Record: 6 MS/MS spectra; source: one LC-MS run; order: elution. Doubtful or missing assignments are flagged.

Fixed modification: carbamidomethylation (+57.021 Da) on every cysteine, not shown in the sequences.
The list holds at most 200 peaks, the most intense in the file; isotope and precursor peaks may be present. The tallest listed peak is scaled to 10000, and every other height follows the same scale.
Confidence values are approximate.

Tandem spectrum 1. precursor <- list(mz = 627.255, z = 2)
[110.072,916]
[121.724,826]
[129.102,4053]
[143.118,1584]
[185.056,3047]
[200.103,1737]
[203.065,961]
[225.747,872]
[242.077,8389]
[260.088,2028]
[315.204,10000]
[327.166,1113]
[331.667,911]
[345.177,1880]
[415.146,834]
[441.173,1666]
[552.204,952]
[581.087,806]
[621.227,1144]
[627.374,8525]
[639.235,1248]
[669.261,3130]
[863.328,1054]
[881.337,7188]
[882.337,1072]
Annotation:
mz,ion
669.261,y6
881.337,y8 +PD
441.173,y8++
203.065,b2 +DS
260.088,b3 +G
863.328,y8-H2O
185.056,b2-H2O
242.077,b3-H2O
415.146,internal PDSD
552.204,internal PDSDH
639.235,internal PDSDHS
110.072,Imm-H
882.337,y8 isotope
Likeliest peptide: DSGIPDSDHSHS 90%
Formula: C49H72N16O23 | Theoretical neutral mass: 1252.4956 Da

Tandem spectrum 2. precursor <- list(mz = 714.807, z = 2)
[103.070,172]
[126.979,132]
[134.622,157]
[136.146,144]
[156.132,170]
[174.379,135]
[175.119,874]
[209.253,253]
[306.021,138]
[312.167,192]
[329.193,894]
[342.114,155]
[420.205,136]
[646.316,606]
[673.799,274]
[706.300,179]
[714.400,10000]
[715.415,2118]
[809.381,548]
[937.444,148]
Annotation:
mz,ion
175.119,y1 +R
329.193,y3 +PG
646.316,y6 +STE
809.381,y7 +Y
937.444,y8 +Q
312.167,y3-NH3
706.300,precursor-NH3++
Likeliest peptide: QTM[Oxidation]DQYSTEPGR 90%
Formula: C57H89N17O24S | Theoretical neutral mass: 1427.5987 Da

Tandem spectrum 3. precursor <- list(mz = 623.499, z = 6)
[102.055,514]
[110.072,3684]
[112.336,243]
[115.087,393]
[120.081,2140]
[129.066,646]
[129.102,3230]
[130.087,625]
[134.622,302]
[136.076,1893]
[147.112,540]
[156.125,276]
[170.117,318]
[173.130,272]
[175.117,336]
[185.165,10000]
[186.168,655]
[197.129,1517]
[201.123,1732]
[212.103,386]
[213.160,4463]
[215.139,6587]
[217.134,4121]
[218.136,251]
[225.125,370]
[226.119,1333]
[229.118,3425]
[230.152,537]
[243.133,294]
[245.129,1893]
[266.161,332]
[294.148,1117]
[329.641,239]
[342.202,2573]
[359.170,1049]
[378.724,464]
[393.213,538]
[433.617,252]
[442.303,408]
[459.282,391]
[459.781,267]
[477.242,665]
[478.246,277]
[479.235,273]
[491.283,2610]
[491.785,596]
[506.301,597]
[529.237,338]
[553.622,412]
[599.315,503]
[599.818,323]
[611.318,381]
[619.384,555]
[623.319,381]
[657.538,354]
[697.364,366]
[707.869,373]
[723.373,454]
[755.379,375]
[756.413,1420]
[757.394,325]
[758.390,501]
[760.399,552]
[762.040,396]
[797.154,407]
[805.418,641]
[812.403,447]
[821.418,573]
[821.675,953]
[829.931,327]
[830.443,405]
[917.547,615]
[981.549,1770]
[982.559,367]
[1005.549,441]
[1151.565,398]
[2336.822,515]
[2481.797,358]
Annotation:
mz,ion
147.112,y1 +K
294.148,y2 +M[Oxidation]
393.213,y3 +V
506.301,y4 +L
619.384,y5 +L
378.724,y6++ +H
981.549,y8 +PQ
491.283,y8++
599.315,y10++ +SE
755.379,y13++ +PNT
812.403,y14++ +N
213.160,b2 +IV
342.202,b3 +E
129.102,y1-H2O
130.087,y1-NH3
442.303,y4-CH4SO
917.547,y8-CH4SO
459.282,y8-CH4SO++
185.165,a2
201.123,internal LS
212.103,internal NP
215.139,internal EI-CO
217.134,internal PF-CO
225.125,internal EI-H2O
226.119,internal PQ
229.118,internal VE
243.133,internal EI
245.129,internal PF
266.161,internal HK
359.170,internal PFN
102.055,Imm-E
110.072,Imm-H
120.081,Imm-F
136.076,Imm-Y
186.168,a2 isotope
218.136,internal PF-CO isotope
459.781,y8-CH4SO++ isotope
491.785,y8++ isotope
599.818,y10++ isotope
982.559,y8 isotope
Likeliest peptide: IVEIPFNSTNKYQLSIHKNPNTSEPQHLLVM[Oxidation]K 90%
Formula: C167H267N45O50S | Theoretical neutral mass: 3734.9454 Da

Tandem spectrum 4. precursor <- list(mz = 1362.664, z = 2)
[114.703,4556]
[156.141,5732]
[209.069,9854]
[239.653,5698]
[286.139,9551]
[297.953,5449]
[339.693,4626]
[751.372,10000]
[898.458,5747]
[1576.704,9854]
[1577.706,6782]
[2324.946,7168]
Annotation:
mz,ion
751.372,y6
898.458,y7 +F
1576.704,y13
286.139,b3 +AVD
1577.706,y13 isotope
Likeliest peptide: AVDVLSELSYAPMTPDHFPSLFCK 60%; else other 40%

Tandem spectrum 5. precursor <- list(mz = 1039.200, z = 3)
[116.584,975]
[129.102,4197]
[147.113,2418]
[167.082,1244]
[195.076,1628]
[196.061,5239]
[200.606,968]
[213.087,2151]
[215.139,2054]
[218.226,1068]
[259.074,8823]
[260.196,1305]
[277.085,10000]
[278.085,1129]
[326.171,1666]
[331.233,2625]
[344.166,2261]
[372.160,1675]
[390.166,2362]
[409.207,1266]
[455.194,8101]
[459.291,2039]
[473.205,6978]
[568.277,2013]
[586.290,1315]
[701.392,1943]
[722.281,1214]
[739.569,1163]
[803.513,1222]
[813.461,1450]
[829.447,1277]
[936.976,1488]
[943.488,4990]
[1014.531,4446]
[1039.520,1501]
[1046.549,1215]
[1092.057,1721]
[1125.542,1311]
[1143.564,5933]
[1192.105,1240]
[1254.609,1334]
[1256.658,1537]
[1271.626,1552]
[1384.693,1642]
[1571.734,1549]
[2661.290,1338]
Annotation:
mz,ion
147.113,y1 +K
260.196,y2 +L
331.233,y3 +A
459.291,y4 +Q
701.392,y6 +NQ
829.447,y7 +Q
943.488,y8 +N
1014.531,y9 +A
1143.564,y10 +E
1271.626,y11 +Q
1384.693,y12 +L
1092.057,y19++
1192.105,y21++ +TV
1256.658,y22++ +E
277.085,b2 +EM[Oxidation]
390.166,b3 +I
1046.549,b9
129.102,y1-H2O
1125.542,y10-H2O
1254.609,y11-NH3
213.087,b2-CH4SO
259.074,b2-H2O
326.171,b3-CH4SO
372.160,b3-H2O
473.205,b4-H2O
586.290,b5-H2O
215.139,internal IT
Likeliest peptide: EM[Oxidation]ITLETVLEKLEGELQEANQNQQALK 99%
Formula: C132H223N35O49S | Theoretical neutral mass: 3114.5755 Da

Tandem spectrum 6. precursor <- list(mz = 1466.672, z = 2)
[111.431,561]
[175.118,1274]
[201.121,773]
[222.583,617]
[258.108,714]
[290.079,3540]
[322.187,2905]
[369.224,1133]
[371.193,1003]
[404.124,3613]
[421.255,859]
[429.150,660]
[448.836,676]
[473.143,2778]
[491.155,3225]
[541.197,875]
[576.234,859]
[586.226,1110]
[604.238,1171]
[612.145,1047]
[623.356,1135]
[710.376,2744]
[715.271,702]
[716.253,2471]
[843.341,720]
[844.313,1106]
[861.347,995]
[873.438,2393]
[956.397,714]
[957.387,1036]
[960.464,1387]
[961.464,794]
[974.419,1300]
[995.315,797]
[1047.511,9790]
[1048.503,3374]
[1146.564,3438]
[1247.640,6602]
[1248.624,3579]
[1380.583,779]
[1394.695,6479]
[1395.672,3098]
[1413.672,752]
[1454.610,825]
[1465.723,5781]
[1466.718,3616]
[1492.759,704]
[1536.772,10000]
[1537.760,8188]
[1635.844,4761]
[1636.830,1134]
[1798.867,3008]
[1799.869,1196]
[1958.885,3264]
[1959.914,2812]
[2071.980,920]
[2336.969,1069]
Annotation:
mz,ion
175.118,y1 +R
322.187,y2 +F
421.255,y3 +V
623.356,y5 +TT
710.376,y6 +S
873.438,y7 +Y
960.464,y8 +S
1047.511,y9 +S
1146.564,y10 +V
1247.640,y11 +T
1394.695,y12 +F
1536.772,y14 +AA
1635.844,y15 +V
1798.867,y16 +Y
2071.980,y18 +LC
290.079,b2 +CE
404.124,b3 +N
491.155,b4 +S
604.238,b5 +L
861.347,b7 +EQ
974.419,b8 +L
473.143,b4-H2O
586.226,b5-H2O
715.271,b6-H2O
716.253,b6-NH3
843.341,b7-H2O
844.313,b7-NH3
956.397,b8-H2O
957.387,b8-NH3
201.121,internal SL
258.108,internal EQ
371.193,internal LEQ
961.464,y8 isotope
1799.869,y16 isotope
Likeliest peptide: CENSLEQLCYVAAFTVSSYSTTVFR 90%
Formula: C128H194N32O43S2 | Theoretical neutral mass: 2931.3419 Da

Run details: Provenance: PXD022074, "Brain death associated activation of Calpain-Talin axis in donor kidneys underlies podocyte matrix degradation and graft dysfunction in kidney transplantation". The sample is from Homo sapiens. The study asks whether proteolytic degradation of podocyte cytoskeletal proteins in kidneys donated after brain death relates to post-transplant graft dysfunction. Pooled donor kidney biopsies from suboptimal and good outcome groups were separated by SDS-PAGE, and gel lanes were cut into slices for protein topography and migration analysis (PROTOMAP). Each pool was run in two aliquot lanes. Sample conditions: run type: fraction series; material: kidney cortex biopsy, pooled; fraction: gel slice 08. Peptides were produced with trypsin as the protease. Which instrument? Q Exactive HF.